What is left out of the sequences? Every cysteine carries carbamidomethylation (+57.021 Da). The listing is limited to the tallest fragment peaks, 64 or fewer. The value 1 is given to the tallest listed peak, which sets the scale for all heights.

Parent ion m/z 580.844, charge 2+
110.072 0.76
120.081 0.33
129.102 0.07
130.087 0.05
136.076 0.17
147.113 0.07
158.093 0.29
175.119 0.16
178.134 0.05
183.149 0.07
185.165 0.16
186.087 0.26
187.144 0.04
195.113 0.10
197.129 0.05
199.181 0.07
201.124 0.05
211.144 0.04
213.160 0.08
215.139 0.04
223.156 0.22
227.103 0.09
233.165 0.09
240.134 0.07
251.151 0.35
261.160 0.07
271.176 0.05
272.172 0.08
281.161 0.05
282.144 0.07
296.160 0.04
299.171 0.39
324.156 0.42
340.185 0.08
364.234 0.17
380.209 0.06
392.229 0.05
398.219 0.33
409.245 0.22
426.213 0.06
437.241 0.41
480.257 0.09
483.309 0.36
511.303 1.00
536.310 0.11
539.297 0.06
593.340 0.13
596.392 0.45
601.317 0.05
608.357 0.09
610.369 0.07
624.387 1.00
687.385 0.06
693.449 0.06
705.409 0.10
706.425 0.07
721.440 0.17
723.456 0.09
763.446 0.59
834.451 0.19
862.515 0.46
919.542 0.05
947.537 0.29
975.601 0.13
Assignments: imm(F) 120.081, a2 158.093, y1 175.119, b2 186.087, a3 271.176, b3-H2O 281.161, b3-NH3 282.144, b3 299.171, y4 480.257, y5 593.340, y6 706.425, y7 763.446, y8 862.515, y9 975.601
Sequences that fit:
  NALVGLITFGR	confident, 99%
Calculated mass: 1159.6713 Da
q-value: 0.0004
Observed mass: 1159.673 Da
Specificity: one end was not made by the enzyme
Order not shown by the fragments: N1-A2, T8-G10

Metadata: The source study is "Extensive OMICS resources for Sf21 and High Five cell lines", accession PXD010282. Species listed for the study: Spodoptera frugiperda and Trichoplusia ni. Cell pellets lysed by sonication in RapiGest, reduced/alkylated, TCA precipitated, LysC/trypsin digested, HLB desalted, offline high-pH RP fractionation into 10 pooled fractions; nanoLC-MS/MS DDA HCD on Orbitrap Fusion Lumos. Proteins were digested with trypsin. Fragments with a clear isotope pattern were recalculated as singly charged ions.